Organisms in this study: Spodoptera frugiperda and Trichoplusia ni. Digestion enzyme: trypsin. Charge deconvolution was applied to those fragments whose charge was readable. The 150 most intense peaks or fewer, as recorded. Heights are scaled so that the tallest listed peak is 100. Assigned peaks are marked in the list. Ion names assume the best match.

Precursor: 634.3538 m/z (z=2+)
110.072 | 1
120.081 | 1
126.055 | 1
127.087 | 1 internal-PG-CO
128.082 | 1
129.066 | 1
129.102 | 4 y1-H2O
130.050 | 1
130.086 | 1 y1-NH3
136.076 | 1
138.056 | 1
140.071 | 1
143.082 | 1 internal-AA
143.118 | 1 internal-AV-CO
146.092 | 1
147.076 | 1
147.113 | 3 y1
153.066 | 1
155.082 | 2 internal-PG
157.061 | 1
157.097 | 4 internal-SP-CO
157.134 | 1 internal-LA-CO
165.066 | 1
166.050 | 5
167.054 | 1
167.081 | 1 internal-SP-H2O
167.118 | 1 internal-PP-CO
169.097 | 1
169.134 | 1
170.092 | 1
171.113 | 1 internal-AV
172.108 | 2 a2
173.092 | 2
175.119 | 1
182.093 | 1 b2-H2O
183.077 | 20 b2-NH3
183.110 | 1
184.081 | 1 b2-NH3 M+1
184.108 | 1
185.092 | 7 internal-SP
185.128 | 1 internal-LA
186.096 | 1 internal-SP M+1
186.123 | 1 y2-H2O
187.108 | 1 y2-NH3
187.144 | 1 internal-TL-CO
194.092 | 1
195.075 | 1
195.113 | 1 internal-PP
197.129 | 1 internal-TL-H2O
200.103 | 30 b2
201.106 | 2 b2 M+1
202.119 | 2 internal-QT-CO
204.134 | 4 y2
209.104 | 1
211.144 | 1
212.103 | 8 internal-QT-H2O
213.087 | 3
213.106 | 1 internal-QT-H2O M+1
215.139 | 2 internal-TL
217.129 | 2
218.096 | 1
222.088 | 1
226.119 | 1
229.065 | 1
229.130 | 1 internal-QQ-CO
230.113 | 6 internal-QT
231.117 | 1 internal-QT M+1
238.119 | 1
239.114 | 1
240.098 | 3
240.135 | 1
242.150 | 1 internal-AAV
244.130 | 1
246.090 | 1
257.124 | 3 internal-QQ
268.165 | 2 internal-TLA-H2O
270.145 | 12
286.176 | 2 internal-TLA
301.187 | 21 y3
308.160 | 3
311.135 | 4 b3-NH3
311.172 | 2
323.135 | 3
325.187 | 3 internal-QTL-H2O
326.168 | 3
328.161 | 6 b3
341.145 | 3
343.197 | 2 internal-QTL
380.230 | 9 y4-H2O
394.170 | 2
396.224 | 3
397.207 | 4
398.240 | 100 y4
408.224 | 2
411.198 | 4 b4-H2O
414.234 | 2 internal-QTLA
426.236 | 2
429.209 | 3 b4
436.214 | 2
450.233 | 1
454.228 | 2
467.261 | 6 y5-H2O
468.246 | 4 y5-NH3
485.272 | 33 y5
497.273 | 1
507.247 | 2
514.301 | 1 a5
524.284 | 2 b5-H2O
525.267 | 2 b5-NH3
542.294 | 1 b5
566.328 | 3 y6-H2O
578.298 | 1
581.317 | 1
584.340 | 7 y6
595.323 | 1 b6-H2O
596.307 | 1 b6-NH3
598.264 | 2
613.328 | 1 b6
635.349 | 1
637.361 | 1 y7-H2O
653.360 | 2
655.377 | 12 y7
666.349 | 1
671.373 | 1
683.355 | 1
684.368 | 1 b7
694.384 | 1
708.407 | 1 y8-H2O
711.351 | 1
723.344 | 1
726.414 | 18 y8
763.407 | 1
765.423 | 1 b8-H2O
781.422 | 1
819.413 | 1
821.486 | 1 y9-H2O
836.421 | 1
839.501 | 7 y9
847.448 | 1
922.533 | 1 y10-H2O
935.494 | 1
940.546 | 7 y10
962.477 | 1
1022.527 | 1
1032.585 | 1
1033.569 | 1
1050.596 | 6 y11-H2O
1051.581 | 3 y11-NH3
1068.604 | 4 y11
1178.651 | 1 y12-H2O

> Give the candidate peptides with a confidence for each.
AQQTLAAVSPPGK (almost certain)

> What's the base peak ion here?
m/z 398.240 is labelled y4, which refers to the last 4 residues (PPGK), charge 1+.

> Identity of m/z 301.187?
m/z 301.187 is y3: the last 3 residues (PGK), charge 1+.

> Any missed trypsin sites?
Missed sites: 0.